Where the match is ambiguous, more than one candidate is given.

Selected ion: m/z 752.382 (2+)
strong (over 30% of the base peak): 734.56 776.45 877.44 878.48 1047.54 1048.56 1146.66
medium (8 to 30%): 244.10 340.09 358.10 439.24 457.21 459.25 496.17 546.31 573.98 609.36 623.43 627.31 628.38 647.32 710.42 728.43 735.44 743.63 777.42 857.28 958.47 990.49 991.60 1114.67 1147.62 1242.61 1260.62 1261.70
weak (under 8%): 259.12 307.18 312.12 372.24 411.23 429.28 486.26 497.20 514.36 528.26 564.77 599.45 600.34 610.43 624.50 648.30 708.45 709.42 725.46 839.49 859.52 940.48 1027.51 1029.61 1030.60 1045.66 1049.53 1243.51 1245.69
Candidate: EEVVGLTETSSQPK
Certainty: very strong, 99%
Modified residues: none
Molecular formula: C63H106N16O26
Monoisotopic mass: 1502.7464 Da
Intensity explained: 84%
Cleavages seen: 11 of 13
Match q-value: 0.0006
From protein: B-lymphocyte antigen CD20 (MS4A1, P11836)
Precursor neutral mass: 1502.749 Da
Order not fixed by the main ion series: P13-K14
Identified fragments:
| m/z | ion |
|---|---|
| 244.10 | y2 +PK |
| 372.24 | y3 +Q |
| 459.25 | y4 +S |
| 546.31 | y5 +S |
| 647.32 | y6 +T |
| 776.45 | y7 +E |
| 877.44 | y8 +T |
| 990.49 | y9 +L |
| 1047.54 | y10 +G |
| 1146.66 | y11 +V |
| 573.98 | y11(2+) |
| 1245.69 | y12 +V |
| 623.43 | y12(2+) |
| 259.12 | b2 +EE |
| 358.10 | b3 +V |
| 457.21 | b4 +V |
| 514.36 | b5 +G |
| 627.31 | b6 +L |
| 728.43 | b7 +T |
| 958.47 | b9 +ET |
| 1045.66 | b10 +S |
| 1260.62 | b12 +SQ |
| 528.26 | y5-H2O |
| 859.52 | y8-H2O |
| 1029.61 | y10-H2O |
| 564.77 | y11-H2O(2+) |
| 340.09 | b3-H2O |
| 439.24 | b4-H2O |
| 496.17 | b5-H2O |
| 609.36 | b6-H2O |
| 710.42 | b7-H2O |
| 839.49 | b8-H2O |
| 940.48 | b9-H2O |
| 1027.51 | b10-H2O |
| 1242.61 | b12-H2O |
| 429.28 | a4 |
| 486.26 | a5 |
| 599.45 | a6 |
| 743.63 | prec-H2O(2+) |
| 610.43 | b6-H2O iso1 |
| 628.38 | b6 iso1 |
| 648.30 | y6 iso1 |
| 777.42 | y7 iso1 |
| 878.48 | y8 iso1 |
| 991.60 | y9 iso1 |
| 1048.56 | y10 iso1 |
| 1147.62 | y11 iso1 |
| 1261.70 | b12 iso1 |

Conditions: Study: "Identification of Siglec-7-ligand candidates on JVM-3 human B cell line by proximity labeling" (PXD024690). Sampled organism(s): Homo sapiens. Sample details: strain: JVM-3; material: cells; treatment: Siglec-7-Fc bait; extract: streptavidin pull-down of proximity-biotinylated proteins. Digest: trypsin. Measured on LTQ Orbitrap Elite (CID). Low-resolution MS/MS; allow 0.5 m/z on fragment masses.